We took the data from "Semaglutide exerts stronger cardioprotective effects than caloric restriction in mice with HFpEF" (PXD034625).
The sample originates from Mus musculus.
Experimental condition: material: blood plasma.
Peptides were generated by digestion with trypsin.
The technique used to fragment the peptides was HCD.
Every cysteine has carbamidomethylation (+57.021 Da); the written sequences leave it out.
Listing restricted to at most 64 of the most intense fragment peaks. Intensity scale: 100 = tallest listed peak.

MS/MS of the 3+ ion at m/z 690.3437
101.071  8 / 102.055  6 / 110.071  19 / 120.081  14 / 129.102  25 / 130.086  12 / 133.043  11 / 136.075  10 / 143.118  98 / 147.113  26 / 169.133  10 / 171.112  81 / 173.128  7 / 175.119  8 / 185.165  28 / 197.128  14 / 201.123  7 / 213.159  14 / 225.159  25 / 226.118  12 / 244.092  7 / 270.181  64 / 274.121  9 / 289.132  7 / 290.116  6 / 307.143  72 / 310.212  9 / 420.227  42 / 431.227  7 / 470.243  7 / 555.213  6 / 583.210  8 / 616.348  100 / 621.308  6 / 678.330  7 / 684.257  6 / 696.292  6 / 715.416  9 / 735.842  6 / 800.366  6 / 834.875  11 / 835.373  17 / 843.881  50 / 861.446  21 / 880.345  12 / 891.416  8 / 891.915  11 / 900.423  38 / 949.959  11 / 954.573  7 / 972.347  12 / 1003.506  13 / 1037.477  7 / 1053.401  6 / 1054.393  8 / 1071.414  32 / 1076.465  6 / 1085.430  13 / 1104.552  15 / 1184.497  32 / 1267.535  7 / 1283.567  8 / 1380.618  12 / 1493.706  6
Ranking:
- GLVLSEDNHTCQVPVLCK (prob. 0.99)
Mods: only the fixed ones
Error: +0.5 ppm
Matched intensity: 75%
Bonds covered: 14 of 17
Taxon: Mus musculus
Observed mass: 2068.009 Da
Assigned peaks:
147.113,y1
307.143,y2
420.227,y3
616.348,y5
715.416,y6
1003.506,y8
1104.552,y9
621.308,y10(2+)
678.330,y11(2+)
735.842,y12(2+)
800.366,y13(2+)
843.881,y14(2+)
900.423,y15(2+)
949.959,y16(2+)
171.112,b2
270.181,b3
129.102,y1-H2O
130.086,y1-NH3
289.132,y2-H2O
290.116,y2-NH3
834.875,y14-H2O(2+)
835.373,y14-NH3(2+)
891.416,y15-H2O(2+)
891.915,y15-NH3(2+)
143.118,a2
169.133,int. VP-CO
173.128,int. LS-CO
185.165,int. LV-CO
197.128,int. VP
201.123,int. LS
213.159,int. LV
274.121,int. LC
310.212,int. PVL
470.243,int. PVLC
101.071,Q immonium
102.055,E immonium
110.071,H immonium
133.043,C(cam) immonium